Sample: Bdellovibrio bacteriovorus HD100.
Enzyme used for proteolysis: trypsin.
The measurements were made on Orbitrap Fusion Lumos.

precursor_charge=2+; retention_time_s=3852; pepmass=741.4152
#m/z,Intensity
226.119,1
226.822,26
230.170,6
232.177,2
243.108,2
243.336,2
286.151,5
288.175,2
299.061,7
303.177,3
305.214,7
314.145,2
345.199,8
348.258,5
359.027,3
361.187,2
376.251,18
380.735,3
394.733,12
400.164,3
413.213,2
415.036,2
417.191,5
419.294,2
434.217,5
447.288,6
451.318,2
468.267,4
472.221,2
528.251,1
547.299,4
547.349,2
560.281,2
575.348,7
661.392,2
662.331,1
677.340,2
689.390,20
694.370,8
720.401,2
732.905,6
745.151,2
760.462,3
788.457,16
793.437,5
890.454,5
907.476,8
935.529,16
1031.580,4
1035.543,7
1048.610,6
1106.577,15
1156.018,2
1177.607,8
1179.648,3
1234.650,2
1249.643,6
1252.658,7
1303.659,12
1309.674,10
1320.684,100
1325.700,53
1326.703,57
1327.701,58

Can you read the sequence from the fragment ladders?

The precursor at m/z 741.4152 with charge 2+ has a neutral mass of 1480.816 Da.

The y series goes from the C-terminus, and its starting value is water plus a proton (19.018):
y2 303.177: +284.159 = a gap that may be Q + R (this step gives no order)
y3 434.217: +131.040 = M
y4 547.299: +113.082 = L/I
y5 694.370: +147.071 = F
y6 793.437: +99.067 = V
y7 907.476: +114.039 = N
y8 1035.543: +128.067 = Q
y9 1106.577: +71.034 = A
Step from the last y ion to MH+: 375.25 = A with the terminal +304.21

We read the b series from the N-terminus, starting from a proton (1.007):
b1 376.251: +375.244 = A with the terminal +304.21
b2 447.288: +71.037 = A
b3 575.348: +128.060 = Q
b4 689.390: +114.042 = N
b5 788.457: +99.067 = V
b6 935.529: +147.072 = F
b7 1048.610: +113.081 = L/I
b8 1179.648: +131.038 = M
From the last b ion up to MH+ less water: 284.16 = a gap that may be Q + R (this step gives no order)

What the steps support is (+304.21)-AAQNVFLM[284.159]; they leave the rest open. L = Leu or Ile.

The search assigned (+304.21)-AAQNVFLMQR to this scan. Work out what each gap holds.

- QR: calculated 284.160, observed 284.159
The whole peptide comes to 1480.815 Da, against 1480.816 measured.

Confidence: 0.99
Assigned peaks:
  689.390 b4
  376.251 b1
  935.529 b6
  788.457 b5
  1106.577 y9
  907.476 y7
  694.370 y5
  305.214 intact tag
  575.348 b3
  1035.543 y8
  732.905 p-NH3^2+
  1048.610 b7
  447.288 b2
  286.151 y2-NH3
  890.454 y7-NH3
  348.258 a1
  434.217 y3
  417.191 y3-NH3
  793.437 y6
  547.299 y4
  1031.580 b7-NH3
  760.462 a5
  1179.648 b8
  303.177 y2
  361.187 int NVF
  413.213 int AQNV
  419.294 a2
  661.392 a4
  547.349 a3
  677.340 y5-NH3
  314.145 int AQN